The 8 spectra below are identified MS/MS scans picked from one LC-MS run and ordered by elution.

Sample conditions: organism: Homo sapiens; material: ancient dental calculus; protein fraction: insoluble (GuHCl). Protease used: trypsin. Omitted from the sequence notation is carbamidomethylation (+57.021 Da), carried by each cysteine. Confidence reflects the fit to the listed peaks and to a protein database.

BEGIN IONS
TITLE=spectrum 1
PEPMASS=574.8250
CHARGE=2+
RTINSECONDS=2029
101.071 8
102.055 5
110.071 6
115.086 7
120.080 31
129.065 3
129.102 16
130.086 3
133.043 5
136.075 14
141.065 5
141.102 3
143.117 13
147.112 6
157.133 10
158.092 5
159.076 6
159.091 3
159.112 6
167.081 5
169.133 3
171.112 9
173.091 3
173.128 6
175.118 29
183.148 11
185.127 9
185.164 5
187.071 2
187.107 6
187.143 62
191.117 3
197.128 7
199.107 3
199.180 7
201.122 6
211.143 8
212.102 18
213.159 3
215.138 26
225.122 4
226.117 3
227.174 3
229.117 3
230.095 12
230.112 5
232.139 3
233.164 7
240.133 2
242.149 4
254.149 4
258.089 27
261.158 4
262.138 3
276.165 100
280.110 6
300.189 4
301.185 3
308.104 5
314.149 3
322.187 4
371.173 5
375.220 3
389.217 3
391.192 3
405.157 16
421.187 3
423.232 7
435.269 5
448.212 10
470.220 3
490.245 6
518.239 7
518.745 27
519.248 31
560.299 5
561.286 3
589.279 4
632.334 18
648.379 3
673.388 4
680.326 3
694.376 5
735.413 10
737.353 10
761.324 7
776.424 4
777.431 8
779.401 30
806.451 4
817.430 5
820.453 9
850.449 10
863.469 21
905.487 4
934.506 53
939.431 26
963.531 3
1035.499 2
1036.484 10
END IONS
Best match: TLAGASNVLFR (confidence 99%)
Annotated peaks:
175.118 → y1 +R
322.187 → y2 +F
435.269 → y3 +L
648.379 → y5 +NV
735.413 → y6 +S
806.451 → y7 +A
863.469 → y8 +G
934.506 → y9 +A
215.138 → b2 +TL
158.092 → y1-NH3
423.232 → y8-H2O 2+
197.128 → b2-H2O
187.143 → a2
242.149 → internal-LAG
120.080 → immonium F

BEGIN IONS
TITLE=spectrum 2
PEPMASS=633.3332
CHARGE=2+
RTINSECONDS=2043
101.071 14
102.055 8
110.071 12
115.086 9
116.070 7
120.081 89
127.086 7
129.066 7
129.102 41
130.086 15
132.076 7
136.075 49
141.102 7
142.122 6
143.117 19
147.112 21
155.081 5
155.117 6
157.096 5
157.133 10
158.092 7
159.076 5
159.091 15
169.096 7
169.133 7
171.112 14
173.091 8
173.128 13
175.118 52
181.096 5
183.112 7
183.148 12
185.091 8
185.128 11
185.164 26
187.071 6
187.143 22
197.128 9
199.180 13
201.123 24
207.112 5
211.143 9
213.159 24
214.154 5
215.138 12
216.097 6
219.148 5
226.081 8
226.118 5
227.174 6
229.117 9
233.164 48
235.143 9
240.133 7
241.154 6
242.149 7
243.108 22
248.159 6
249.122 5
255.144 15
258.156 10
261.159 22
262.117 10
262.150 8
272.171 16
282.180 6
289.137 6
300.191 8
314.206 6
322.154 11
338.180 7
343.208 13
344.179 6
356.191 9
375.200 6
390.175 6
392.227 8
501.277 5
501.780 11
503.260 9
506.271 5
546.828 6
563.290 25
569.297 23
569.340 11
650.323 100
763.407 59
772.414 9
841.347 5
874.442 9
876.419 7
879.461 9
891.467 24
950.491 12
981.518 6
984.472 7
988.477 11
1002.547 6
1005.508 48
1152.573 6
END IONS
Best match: LFNQLSGYAPR (confidence 99%)
Annotated peaks:
175.118 → y1 +R
272.171 → y2 +P
343.208 → y3 +A
506.271 → y4 +Y
563.290 → y5 +G
650.323 → y6 +S
763.407 → y7 +L
891.467 → y8 +Q
1005.508 → y9 +N
1152.573 → y10 +F
261.159 → b2 +LF
375.200 → b3 +N
503.260 → b4 +Q
158.092 → y1-NH3
255.144 → y2-NH3
874.442 → y8-NH3
988.477 → y9-NH3
233.164 → a2
141.102 → internal-AP-CO
169.096 → internal-AP
173.128 → internal-LS-CO
183.112 → internal-LS-H2O
201.123 → internal-LS
214.154 → internal-QL-CO
242.149 → internal-QL
243.108 → internal-NQ
262.117 → internal-FN
356.191 → internal-NQL
390.175 → internal-FNQ
101.071 → immonium Q
120.081 → immonium F
136.075 → immonium Y

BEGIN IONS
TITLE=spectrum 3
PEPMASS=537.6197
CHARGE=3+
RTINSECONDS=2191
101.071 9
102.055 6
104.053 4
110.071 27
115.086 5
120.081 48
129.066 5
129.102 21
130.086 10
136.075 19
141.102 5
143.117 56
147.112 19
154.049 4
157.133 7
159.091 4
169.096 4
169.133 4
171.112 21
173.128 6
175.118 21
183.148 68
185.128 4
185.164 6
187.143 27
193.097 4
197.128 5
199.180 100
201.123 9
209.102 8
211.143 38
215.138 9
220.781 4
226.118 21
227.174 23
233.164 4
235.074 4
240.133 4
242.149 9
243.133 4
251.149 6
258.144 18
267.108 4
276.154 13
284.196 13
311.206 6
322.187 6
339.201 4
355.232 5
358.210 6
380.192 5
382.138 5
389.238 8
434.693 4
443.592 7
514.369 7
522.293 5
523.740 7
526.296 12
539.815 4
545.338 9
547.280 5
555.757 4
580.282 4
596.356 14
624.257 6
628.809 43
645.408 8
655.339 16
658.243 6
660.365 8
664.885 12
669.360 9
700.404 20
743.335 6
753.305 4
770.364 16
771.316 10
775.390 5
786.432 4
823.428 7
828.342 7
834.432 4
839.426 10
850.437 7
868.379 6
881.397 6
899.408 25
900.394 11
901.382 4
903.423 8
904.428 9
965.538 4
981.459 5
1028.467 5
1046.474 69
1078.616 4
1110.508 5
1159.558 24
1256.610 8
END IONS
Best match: IIGAPLFEDEHLEK (confidence 99%)
Annotated peaks:
147.112 → y1 +K
276.154 → y2 +E
389.238 → y3 +L
526.296 → y4 +H
655.339 → y5 +E
770.364 → y6 +D
899.408 → y7 +E
1046.474 → y8 +F
523.740 → y8 2+
1159.558 → y9 +L
580.282 → y9 2+
1256.610 → y10 +P
628.809 → y10 2+
227.174 → b2 +II
284.196 → b3 +G
355.232 → b4 +A
129.102 → y1-H2O
130.086 → y1-NH3
258.144 → y2-H2O
881.397 → y7-H2O
1028.467 → y8-H2O
199.180 → a2
101.071 → internal-GA-CO
129.066 → internal-GA
141.102 → internal-AP-CO
143.117 → internal-IG-CO
169.096 → internal-AP
171.112 → internal-IG
183.148 → internal-PL-CO
211.143 → internal-PL
215.138 → internal-LE-CO
226.118 → internal-GAP
242.149 → internal-IGA
243.133 → internal-LE
251.149 → internal-HL
267.108 → internal-EH
339.201 → internal-IGAP
358.210 → internal-PLF
380.192 → internal-EHL
102.055 → immonium E
110.071 → immonium H
120.081 → immonium F

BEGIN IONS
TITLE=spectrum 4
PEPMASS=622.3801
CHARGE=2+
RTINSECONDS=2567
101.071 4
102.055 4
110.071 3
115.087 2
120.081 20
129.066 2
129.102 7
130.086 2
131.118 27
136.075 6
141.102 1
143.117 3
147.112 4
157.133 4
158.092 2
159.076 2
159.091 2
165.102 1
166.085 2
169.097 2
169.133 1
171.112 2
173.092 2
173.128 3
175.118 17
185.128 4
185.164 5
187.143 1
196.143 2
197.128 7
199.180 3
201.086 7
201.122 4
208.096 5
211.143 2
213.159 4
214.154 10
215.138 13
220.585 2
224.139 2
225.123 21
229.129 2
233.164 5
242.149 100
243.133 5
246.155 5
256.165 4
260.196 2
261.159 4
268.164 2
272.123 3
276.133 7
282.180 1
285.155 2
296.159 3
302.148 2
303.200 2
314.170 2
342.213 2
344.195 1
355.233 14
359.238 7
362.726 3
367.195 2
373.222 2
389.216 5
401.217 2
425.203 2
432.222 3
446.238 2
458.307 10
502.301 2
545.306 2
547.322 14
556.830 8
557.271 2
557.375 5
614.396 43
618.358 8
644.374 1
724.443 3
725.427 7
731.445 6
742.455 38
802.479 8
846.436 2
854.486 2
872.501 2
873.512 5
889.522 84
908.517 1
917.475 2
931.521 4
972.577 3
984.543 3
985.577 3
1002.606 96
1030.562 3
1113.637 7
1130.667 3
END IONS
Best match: IQIFQGVVLAR (confidence 99%)
Annotated peaks:
175.118 → y1 +R
246.155 → y2 +A
359.238 → y3 +L
458.307 → y4 +V
557.375 → y5 +V
614.396 → y6 +G
742.455 → y7 +Q
889.522 → y8 +F
1002.606 → y9 +I
1130.667 → y10 +Q
242.149 → b2 +IQ
355.233 → b3 +I
502.301 → b4 +F
158.092 → y1-NH3
229.129 → y2-NH3
342.213 → y3-NH3
725.427 → y7-NH3
872.501 → y8-NH3
985.577 → y9-NH3
1113.637 → y10-NH3
224.139 → b2-H2O
225.123 → b2-NH3
214.154 → a2
157.133 → internal-LA-CO
185.128 → internal-LA
185.164 → internal-VL-CO
213.159 → internal-VL
233.164 → internal-IF-CO
256.165 → internal-GVV
261.159 → internal-IF
276.133 → internal-FQ
285.155 → internal-QGV
389.216 → internal-QIF
432.222 → internal-FQGV
446.238 → internal-IFQG
101.071 → immonium Q
120.081 → immonium F

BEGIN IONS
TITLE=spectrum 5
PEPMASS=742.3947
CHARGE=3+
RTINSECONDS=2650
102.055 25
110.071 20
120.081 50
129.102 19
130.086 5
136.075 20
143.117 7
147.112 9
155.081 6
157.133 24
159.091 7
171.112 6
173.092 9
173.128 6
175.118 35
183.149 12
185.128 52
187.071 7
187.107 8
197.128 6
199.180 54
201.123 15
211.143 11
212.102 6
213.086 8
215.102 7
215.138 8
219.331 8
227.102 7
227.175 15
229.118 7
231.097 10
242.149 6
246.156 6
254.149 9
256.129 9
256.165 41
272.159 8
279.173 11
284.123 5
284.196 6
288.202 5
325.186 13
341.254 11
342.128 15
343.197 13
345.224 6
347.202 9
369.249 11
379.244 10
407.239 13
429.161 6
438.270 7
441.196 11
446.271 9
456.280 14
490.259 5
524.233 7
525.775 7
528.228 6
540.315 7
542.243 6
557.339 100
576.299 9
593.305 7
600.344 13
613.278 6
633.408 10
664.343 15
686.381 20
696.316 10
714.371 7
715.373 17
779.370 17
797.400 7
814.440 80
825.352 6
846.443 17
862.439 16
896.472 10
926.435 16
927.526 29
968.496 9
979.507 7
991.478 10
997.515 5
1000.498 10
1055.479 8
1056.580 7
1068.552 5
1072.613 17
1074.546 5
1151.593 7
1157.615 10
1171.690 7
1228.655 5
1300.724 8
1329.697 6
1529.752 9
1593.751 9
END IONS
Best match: LAALSPEDVTATELAGEPITAR (confidence 99%)
Annotated peaks:
175.118 → y1 +R
246.156 → y2 +A
347.202 → y3 +T
557.339 → y5 +PI
279.173 → y5 2+
686.381 → y6 +E
814.440 → y8 +AG
927.526 → y9 +L
1157.615 → y11 +TE
1228.655 → y12 +A
1329.697 → y13 +T
185.128 → b2 +LA
256.165 → b3 +A
369.249 → b4 +L
456.280 → b5 +S
797.400 → b8 +PED
896.472 → b9 +V
997.515 → b10 +T
1068.552 → b11 +A
540.315 → y5-NH3
438.270 → b5-H2O
979.507 → b10-H2O
1151.593 → b12-H2O
157.133 → a2
341.254 → a4
242.149 → internal-LAG
254.149 → internal-ALS-H2O
272.159 → internal-ALS
284.123 → internal-GEP
342.128 → internal-PED
343.197 → internal-AALS
429.161 → internal-SPED
441.196 → internal-PEDV
542.243 → internal-PEDVT
613.278 → internal-PEDVTA
102.055 → immonium E

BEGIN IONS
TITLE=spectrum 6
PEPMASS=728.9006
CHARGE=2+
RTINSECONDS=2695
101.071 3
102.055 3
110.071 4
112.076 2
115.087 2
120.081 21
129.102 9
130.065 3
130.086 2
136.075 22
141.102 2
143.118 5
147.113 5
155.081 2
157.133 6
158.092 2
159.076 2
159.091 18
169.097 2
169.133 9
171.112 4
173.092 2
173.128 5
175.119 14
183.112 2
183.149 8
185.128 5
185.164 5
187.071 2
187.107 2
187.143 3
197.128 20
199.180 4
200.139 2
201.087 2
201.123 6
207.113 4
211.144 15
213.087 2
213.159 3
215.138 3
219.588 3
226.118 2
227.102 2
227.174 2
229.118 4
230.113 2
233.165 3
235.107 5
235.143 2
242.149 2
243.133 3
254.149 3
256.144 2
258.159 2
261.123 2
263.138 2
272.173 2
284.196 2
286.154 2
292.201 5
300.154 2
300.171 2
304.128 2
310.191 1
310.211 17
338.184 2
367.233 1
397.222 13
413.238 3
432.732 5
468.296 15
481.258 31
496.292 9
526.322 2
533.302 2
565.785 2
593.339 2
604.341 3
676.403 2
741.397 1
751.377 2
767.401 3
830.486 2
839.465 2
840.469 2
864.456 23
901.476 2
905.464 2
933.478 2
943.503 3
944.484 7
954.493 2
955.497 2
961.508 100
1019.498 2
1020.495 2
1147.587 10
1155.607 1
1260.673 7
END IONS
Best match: VPLWPPYASALSR (confidence 99%)
Annotated peaks:
175.119 → y1 +R
533.302 → y5
604.341 → y6 +A
767.401 → y7 +Y
864.456 → y8 +P
432.732 → y8 2+
961.508 → y9 +P
481.258 → y9 2+
1147.587 → y10 +W
1260.673 → y11 +L
197.128 → b2 +VP
310.211 → b3 +L
496.292 → b4 +W
593.339 → b5 +P
158.092 → y1-NH3
943.503 → y9-H2O
944.484 → y9-NH3
565.785 → y10-NH3 2+
292.201 → b3-H2O
169.133 → a2
468.296 → a4
157.133 → internal-AL-CO
159.076 → internal-AS
173.128 → internal-LS-CO
183.112 → internal-LS-H2O
183.149 → internal-PL-CO
185.128 → internal-AL
201.123 → internal-LS
207.113 → internal-YA-CO
211.144 → internal-PL
230.113 → internal-ASA
235.107 → internal-YA
261.123 → internal-PY
272.173 → internal-LW-CO
300.171 → internal-LW
397.222 → internal-PLW
136.075 → immonium Y
159.091 → immonium W

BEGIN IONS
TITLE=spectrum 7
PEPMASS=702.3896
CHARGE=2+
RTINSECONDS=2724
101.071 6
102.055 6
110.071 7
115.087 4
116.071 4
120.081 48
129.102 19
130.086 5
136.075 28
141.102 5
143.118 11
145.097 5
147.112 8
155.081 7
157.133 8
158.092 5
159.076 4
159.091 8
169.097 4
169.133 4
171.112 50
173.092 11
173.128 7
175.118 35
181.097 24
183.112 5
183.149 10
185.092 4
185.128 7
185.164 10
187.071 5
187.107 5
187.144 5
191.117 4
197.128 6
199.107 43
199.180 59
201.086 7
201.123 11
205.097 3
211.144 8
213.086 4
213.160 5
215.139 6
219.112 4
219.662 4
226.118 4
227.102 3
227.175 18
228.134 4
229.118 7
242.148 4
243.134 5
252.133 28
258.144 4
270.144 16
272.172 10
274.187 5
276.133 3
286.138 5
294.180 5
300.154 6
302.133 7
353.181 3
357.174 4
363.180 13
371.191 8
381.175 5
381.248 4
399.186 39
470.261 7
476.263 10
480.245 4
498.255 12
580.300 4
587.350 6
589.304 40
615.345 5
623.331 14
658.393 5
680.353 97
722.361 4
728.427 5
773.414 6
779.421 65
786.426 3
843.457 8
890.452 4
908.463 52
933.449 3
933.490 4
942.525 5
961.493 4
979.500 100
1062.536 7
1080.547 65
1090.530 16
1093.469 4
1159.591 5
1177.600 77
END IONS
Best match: LLPTAEVGFLGMR (confidence 99%)
Annotated peaks:
175.118 → y1 +R
363.180 → y3 +GM
476.263 → y4 +L
623.331 → y5 +F
680.353 → y6 +G
779.421 → y7 +V
908.463 → y8 +E
979.500 → y9 +A
1080.547 → y10 +T
1177.600 → y11 +P
589.304 → y11 2+
227.175 → b2 +LL
158.092 → y1-NH3
890.452 → y8-H2O
961.493 → y9-H2O
1062.536 → y10-H2O
1159.591 → y11-H2O
580.300 → y11-H2O 2+
199.180 → a2
143.118 → internal-LG-CO
145.097 → internal-TA-CO
155.081 → internal-TA-H2O
171.112 → internal-LG
173.092 → internal-TA
181.097 → internal-PT-H2O
183.149 → internal-LP-CO
199.107 → internal-PT
201.086 → internal-AE
201.123 → internal-EV-CO
205.097 → internal-GF
211.144 → internal-LP
229.118 → internal-EV
252.133 → internal-PTA-H2O
270.144 → internal-PTA
286.138 → internal-EVG
300.154 → internal-AEV
302.133 → internal-TAE
357.174 → internal-AEVG
399.186 → internal-PTAE
498.255 → internal-PTAEV
102.055 → immonium E
120.081 → immonium F

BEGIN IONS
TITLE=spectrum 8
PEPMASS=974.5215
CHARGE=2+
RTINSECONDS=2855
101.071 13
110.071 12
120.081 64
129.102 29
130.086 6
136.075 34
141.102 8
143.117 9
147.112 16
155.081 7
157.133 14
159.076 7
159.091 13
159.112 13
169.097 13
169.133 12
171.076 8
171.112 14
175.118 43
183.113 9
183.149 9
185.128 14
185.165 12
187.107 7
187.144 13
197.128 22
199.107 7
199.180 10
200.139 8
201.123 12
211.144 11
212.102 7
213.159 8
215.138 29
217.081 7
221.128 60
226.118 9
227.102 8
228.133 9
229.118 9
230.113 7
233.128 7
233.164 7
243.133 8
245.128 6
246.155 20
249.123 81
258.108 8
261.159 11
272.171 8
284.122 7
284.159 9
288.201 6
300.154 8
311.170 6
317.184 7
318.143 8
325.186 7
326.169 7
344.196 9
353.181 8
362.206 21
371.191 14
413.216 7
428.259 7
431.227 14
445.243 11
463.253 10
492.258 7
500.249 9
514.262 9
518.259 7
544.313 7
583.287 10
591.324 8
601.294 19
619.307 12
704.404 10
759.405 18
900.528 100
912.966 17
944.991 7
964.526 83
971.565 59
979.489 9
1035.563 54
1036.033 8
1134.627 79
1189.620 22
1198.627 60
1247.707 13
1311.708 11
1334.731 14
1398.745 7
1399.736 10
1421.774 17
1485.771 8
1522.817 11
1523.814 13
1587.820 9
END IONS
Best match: TFITSSLYAPYLVVM[Oxidation]AR (confidence 99%)
Annotated peaks:
175.118 → y1 +R
246.155 → y2 +A
492.258 → y4 +VM[Oxidation]
591.324 → y5 +V
704.404 → y6 +L
964.526 → y8 +PY
1035.563 → y9 +A
1198.627 → y10 +Y
1311.708 → y11 +L
1398.745 → y12 +S
1485.771 → y13 +S
249.123 → b2 +TF
362.206 → b3 +I
463.253 → b4 +T
428.259 → y4-CH4SO
900.528 → y8-CH4SO
971.565 → y9-CH4SO
1134.627 → y10-CH4SO
1247.707 → y11-CH4SO
1421.774 → y13-CH4SO
1522.817 → y14-CH4SO
344.196 → b3-H2O
445.243 → b4-H2O
619.307 → b6-H2O
221.128 → a2
120.081 → immonium F
136.075 → immonium Y
1523.814 → y14-CH4SO iso1